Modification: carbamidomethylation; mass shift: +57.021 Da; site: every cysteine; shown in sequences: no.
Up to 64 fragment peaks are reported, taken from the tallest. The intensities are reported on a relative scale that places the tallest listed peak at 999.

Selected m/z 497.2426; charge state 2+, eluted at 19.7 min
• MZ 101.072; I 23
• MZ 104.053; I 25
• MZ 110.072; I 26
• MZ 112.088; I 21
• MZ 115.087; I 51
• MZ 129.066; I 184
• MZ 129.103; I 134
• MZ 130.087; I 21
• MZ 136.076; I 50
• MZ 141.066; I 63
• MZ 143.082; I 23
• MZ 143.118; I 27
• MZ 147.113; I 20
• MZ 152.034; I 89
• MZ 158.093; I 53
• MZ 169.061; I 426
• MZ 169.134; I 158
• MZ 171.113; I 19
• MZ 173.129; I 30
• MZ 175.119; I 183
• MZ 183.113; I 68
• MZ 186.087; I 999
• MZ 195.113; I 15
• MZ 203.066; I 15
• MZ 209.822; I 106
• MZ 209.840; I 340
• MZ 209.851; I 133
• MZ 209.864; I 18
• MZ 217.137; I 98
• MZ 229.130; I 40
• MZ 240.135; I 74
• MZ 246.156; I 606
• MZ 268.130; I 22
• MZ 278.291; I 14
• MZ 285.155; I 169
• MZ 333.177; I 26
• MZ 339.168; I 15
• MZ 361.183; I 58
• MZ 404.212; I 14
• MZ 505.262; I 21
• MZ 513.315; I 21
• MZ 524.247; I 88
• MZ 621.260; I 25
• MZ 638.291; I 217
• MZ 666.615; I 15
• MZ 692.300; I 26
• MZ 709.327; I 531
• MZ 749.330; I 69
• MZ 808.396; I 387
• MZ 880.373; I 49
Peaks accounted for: y1 175.119 | y2 246.156 | y3 361.183 | y4 524.247 | y5 638.291 | y6 709.327 | y7 808.396 | b2 186.087 | b3 285.155 | y2-NH3 229.130 | y5-NH3 621.260 | y6-NH3 692.300 | b2-NH3 169.061 | b3-NH3 268.130 | b4-NH3 339.168 | a2 158.093 | VA-CO internal 143.118 | VA internal 171.113 | Q immonium 101.072 | R-NH3 immonium 112.088 | Y immonium 136.076
Suggested sequence: GQVANYDAR
Certainty: firm
Formula: C41H64N14O15; Intensity explained: 67%; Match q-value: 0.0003; Observed mass: 992.471 Da; Order taken from the database: G1-Q2

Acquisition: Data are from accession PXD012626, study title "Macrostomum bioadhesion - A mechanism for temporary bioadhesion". The sample was taken from Macrostomum lignano. Peptides were generated by digestion with trypsin. Spectra were recorded on Q Exactive using HCD fragmentation.